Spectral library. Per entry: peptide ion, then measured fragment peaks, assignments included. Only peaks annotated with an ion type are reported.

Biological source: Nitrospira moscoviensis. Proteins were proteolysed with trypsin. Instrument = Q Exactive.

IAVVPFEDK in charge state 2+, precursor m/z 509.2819
86.097 : 100.0 "Imm-L/I", 185.127 : 38.6 "b2"
635.300 : 34.6 "y5", 72.081 : 33.7 "Imm-V"
244.128 : 28.2 "y2-H2O", 157.133 : 26.5 "a2"
129.102 : 13.9 "y1-H2O", 284.195 : 12.0 "b3"
143.117 : 11.6 "int. AV-CO", 245.128 : 11.4 "int. PF"
374.167 : 10.2 "int. PFE", 262.139 : 9.2 "y2"
147.112 : 8.8 "y1", 84.081 : 8.3 "Imm-K-NH3"
489.195 : 8.1 "int. PFED", 120.081 : 7.0 "Imm-F"
734.364 : 6.8 "y6", 217.133 : 6.4 "int. PF-CO"
171.111 : 6.2 "int. AV", 373.170 : 6.1 "y3-H2O"
538.251 : 6.1 "y4", 130.086 : 5.7 "y1-NH3"
84.045 : 5.5 "Imm-E-H2O", 391.180 : 5.1 "y3"
Confidence in the match: 0.99

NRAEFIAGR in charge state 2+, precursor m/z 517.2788
508.766 : 100.0 "prec-NH3++", 175.118 : 86.4 "y1"
120.080 : 77.2 "Imm-F", 86.097 : 63.3 "Imm-L/I"
763.405 : 61.6 "y7", 158.092 : 56.4 "y1-NH3"
254.124 : 46.2 "b2-NH3", 112.087 : 41.0 "Imm-R-NH3"
563.330 : 34.5 "y5", 731.380 : 33.2 "b6"
215.113 : 27.0 "y2-NH3", 618.295 : 23.9 "b5"
692.367 : 23.7 "y6", 471.229 : 22.1 "b4"
802.411 : 19.4 "b7", 87.055 : 17.2 "a1"
416.258 : 17.1 "y4", 271.149 : 16.3 "b2"
286.150 : 15.5 "y3-NH3", 303.176 : 15.0 "y3"
232.140 : 12.5 "y2"
Confidence in the match: 0.99

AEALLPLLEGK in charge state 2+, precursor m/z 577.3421
86.096 : 100.0 "Imm-L/I", 201.086 : 40.7 "b2"
656.395 : 36.7 "y6", 272.123 : 29.2 "b3"
129.102 : 24.4 "y1-H2O", 173.091 : 21.5 "a2"
147.112 : 20.9 "y1", 84.081 : 20.6 "Imm-K-NH3"
102.055 : 15.4 "Imm-E", 953.591 : 9.1 "y9"
446.255 : 9.0 "y4", 84.045 : 8.8 "Imm-E-H2O"
Confidence in the match: 0.99

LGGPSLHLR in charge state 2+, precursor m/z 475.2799
86.097 : 100.0 "Imm-L/I", 70.066 : 28.9 "Imm-P"
361.717 : 26.0 "y6++", 836.469 : 22.7 "y8"
625.375 : 17.1 "y5", 175.118 : 16.3 "y1"
425.260 : 15.8 "y3", 390.229 : 14.1 "y7++"
171.112 : 12.8 "b2", 127.086 : 10.7 "int. GP-CO"
538.345 : 9.8 "y4", 418.738 : 9.0 "y8++"
288.202 : 8.8 "y2", 722.427 : 7.6 "y6"
779.447 : 7.4 "y7", 143.117 : 5.2 "a2"
110.071 : 5.1 "Imm-H", 155.080 : 4.4 "int. GP"
228.134 : 4.2 "b3", 304.186 : 3.3 "y5-H2O++"
185.091 : 3.3 "int. PS", 352.711 : 3.2 "y6-H2O++"
242.112 : 3.2 "int. GPS", 112.087 : 2.7 "Imm-R-NH3"
251.148 : 2.5 "int. LH", 157.096 : 2.5 "int. PS-CO"
412.220 : 2.3 "b5", 167.081 : 2.3 "int. PS-H2O"
Confidence in the match: 0.99